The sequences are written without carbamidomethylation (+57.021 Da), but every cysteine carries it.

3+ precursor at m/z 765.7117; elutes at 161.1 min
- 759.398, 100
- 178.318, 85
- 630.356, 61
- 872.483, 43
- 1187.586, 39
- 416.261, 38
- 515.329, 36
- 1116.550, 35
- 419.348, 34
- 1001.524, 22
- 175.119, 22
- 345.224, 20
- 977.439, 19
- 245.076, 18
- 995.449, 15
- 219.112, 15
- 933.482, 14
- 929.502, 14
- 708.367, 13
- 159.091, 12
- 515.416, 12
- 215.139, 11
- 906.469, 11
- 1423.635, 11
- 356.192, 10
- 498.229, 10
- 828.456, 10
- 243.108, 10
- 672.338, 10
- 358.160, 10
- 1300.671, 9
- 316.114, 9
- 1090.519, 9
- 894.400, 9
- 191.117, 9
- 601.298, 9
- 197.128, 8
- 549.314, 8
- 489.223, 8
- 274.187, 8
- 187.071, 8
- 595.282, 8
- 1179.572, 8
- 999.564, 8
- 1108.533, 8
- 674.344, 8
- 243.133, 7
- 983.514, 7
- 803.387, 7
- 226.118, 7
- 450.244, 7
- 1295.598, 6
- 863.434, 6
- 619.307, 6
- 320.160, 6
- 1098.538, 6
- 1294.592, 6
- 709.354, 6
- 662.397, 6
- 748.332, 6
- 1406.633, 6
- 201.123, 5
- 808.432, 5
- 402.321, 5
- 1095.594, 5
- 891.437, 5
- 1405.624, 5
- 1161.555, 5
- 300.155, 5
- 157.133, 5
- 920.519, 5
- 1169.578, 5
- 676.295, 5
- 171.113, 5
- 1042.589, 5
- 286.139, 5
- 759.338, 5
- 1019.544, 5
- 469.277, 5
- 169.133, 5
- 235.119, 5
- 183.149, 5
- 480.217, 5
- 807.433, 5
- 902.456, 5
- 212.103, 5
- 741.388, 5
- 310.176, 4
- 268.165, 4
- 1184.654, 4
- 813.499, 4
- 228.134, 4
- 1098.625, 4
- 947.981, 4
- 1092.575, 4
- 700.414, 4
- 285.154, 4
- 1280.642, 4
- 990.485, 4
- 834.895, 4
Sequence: FATEGLM[+15.9949]QTLADELEDVAAVR, 99%
Theoretical neutral mass: 2294.1100 Da
Precursor mass error: +1.4 ppm
Bond coverage: 16 of 20
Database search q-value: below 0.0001
Fragment ions:
int(GL) 171.113
y1 175.119
int(EG) 187.071
a2 191.117
int(TL-H2O) 197.128
int(TL) 215.139
b2 219.112
int(EL) 243.133
int(DE) 245.076
y2 274.187
int(DVA) 286.139
int(EGL) 300.155
int(ADE) 316.114
b3 320.160
y3 345.224
int(DEL) 358.160
y4 416.261
y5 515.329
b6-H2O 601.298
b6 619.307
y6 630.356
y7-H2O 741.388
b7-H2O 748.332
y7 759.398
y8 872.483
b8 894.400
b9-H2O 977.439
y9-H2O 983.514
b9 995.449
y9 1001.524
b10-H2O 1090.519
y10-H2O 1098.538
b10 1108.533
y10 1116.550
b11-H2O 1161.555
y11-H2O 1169.578
b11 1179.572
y11 1187.586
b12 1294.592
b12 M+1 1295.598
y12 1300.671
b13-H2O 1405.624
b13-H2O M+1 1406.633
b13 1423.635

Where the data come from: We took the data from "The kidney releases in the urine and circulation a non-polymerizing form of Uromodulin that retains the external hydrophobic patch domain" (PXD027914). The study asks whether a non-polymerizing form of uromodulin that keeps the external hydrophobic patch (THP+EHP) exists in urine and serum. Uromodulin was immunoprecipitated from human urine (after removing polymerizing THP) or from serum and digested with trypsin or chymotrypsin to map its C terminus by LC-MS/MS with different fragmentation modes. The sample: organism: Homo sapiens; method: Orbitrap Fusion Lumos, trypsin digest, EThcD. enzyme=trypsin. Fragmentation technique: HCD.